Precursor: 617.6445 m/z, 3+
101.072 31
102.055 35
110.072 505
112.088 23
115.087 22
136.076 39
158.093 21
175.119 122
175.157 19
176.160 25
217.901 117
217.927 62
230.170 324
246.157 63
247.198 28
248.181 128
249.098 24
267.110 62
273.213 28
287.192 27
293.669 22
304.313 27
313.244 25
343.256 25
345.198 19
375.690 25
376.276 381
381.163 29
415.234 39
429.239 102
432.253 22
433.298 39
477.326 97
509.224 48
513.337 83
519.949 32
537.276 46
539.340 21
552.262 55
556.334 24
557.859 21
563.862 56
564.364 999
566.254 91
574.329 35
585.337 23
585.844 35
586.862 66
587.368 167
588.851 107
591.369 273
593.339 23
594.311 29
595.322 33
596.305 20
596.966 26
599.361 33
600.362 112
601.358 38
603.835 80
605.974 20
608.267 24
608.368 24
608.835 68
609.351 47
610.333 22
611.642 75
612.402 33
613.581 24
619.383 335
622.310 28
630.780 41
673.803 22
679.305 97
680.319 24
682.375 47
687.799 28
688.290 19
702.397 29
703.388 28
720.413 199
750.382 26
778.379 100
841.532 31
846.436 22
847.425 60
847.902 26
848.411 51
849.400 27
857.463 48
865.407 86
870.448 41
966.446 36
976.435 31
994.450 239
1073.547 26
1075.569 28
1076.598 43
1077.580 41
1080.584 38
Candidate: [TMT6plex]-W[Dioxidation]C[Carbamidomethyl]AVSEHENTK[TMT6plex] (90%)
Monoisotopic mass: 1849.9034 Da; Intensity explained: 40%; Bond coverage: 9 of 10; Observed mass: 1849.912 Da; Residues whose order the peaks leave open: W1-C2
Marked peaks: 102.055 [immonium E], 110.072 [immonium H], 230.170 [intact tag], 376.276 [y1], 429.239 [y5^2], 477.326 [y2], 537.276 [y7^2], 566.254 [b7^2], 574.329 [y3-17], 591.369 [y3], 608.267 [b2], 611.642 [p-18^3], 630.780 [b8^2], 679.305 [b3], 687.799 [b9^2], 702.397 [y4-18], 703.388 [y4-17], 720.413 [y4], 750.382 [a4], 778.379 [b4], 857.463 [y5], 865.407 [b5], 976.435 [b6-18], 994.450 [b6], 1073.547 [y7]

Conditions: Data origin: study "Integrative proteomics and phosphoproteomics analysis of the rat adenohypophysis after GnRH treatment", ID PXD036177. Organism: Rattus norvegicus. Experimental condition: material: adenohypophysis; multiplexed conditions: negative control and GnRH (gonadorelin) treated. Proteolysis: trypsin. Spectra were acquired by HCD fragmentation; the instrument was Q Exactive HF.